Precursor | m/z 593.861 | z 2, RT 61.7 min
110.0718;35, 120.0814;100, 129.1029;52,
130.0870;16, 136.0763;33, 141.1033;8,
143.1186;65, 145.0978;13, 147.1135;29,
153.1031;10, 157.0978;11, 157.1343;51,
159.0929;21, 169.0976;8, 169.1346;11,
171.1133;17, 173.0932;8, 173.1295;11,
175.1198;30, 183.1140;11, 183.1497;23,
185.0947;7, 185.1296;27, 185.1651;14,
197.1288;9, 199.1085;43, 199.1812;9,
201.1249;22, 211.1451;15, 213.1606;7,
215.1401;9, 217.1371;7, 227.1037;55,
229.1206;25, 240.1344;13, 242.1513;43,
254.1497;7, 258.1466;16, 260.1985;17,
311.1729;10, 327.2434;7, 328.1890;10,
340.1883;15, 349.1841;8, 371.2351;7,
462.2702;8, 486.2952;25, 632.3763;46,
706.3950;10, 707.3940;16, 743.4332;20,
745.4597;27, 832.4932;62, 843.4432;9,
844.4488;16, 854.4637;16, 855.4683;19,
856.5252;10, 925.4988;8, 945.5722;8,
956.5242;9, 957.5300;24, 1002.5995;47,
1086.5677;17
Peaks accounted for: 175.1198 = y1 +R, 349.1841 = y3 +SS, 462.2702 = y4 +L, 632.3763 = y6 +GL, 745.4597 = y7 +L, 832.4932 = y8 +S, 945.5722 = y9 +L, 1002.5995 = y10 +G, 185.1296 = b2 +AL, 242.1513 = b3 +G, 157.1343 = a2, 240.1344 = internal GLS-H2O, 258.1466 = internal GLS
Proposed peptide: ALGLSLGLLSSR (almost certain, 99%)
Formula: C52H95N15O16
Calculated mass: 1185.7081 Da
Intensity explained: 28%
Bonds covered: 8 of 11
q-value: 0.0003
Residues the ladder does not order: A1-L2, G7-L8

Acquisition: Protease used: trypsin. Tandem mass spectra were obtained by HCD.